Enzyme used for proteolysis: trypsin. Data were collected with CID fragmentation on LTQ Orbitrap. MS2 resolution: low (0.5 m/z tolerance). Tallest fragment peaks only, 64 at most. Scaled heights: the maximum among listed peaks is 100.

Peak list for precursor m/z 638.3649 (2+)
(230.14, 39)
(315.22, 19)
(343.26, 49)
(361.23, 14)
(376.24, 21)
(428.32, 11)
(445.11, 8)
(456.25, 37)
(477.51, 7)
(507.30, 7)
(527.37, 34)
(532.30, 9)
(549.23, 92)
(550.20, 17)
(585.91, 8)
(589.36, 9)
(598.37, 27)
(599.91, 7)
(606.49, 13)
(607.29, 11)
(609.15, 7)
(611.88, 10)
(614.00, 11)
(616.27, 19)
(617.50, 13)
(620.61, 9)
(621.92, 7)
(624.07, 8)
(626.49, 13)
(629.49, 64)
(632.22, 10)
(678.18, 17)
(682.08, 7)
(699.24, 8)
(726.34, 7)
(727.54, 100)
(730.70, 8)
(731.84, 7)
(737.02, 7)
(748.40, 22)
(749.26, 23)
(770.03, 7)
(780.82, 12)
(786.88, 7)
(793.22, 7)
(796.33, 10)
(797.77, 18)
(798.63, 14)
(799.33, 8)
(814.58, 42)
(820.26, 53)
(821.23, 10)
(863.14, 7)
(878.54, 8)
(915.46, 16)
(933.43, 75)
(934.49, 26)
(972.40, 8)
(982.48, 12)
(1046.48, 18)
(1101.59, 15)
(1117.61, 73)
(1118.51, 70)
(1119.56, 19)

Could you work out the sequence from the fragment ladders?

At charge 2+, a precursor m/z of 638.3649 gives a neutral mass of 1274.715 Da.

For the y series, read from the C-terminus and start from water plus a proton (19.018):
y ion 549.23: +530.21 = a stretch of undetermined residues
y ion 678.18: +128.95 = E
y ion 749.26: +71.08 = A
y ion 820.26: +71.00 = A
y ion 933.43: +113.17 = L/I
What is left from the last y ion to MH+: 342.29 = L/I with the terminal +229.16

b-ion series, N-terminus onward, starting at 1.007 (a proton):
b1 343.26: +342.25 = L/I with the terminal +229.16
b2 456.25: +112.99 = L/I
b3 527.37: +71.12 = A
b4 598.37: +71.00 = A
b5 727.54: +129.17 = E
b6 814.58: +87.04 = S
b8 1101.59: +287.01 = maybe M + R, or T + W; order not shown
What remains between the final b ion and the whole peptide (MH+, less water)? 156.12 = R

Reading, N- to C-terminus: (tmt)-LLAAES{287.01}R (unresolved stretches are given as masses). L is written for L/I.

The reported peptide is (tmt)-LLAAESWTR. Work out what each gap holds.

- WT: calculated 287.127, observed 287.01
Total: 1274.719 Da calculated, 1274.715 Da from the precursor.

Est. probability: 0.99
Assignments: a(1) = 315.22 | b(1) = 343.26 | a(2) = 428.32 | y(3)-NH3 = 445.11 | b(2) = 456.25 | b(3) = 527.37 | y(4)-NH3 = 532.30 | y(4) = 549.23 | y(4) iso1 = 550.20 | b(4) = 598.37 | precursor-H2O++ = 629.49 | y(5) = 678.18 | b(5) = 727.54 | y(6) = 749.26 | b(6)-H2O = 796.33 | b(6) = 814.58 | y(7) = 820.26 | y(7) iso1 = 821.23 | y(8)-H2O = 915.46 | y(8) = 933.43 | y(8) iso1 = 934.49 | b(7)-H2O = 982.48 | b(8) = 1101.59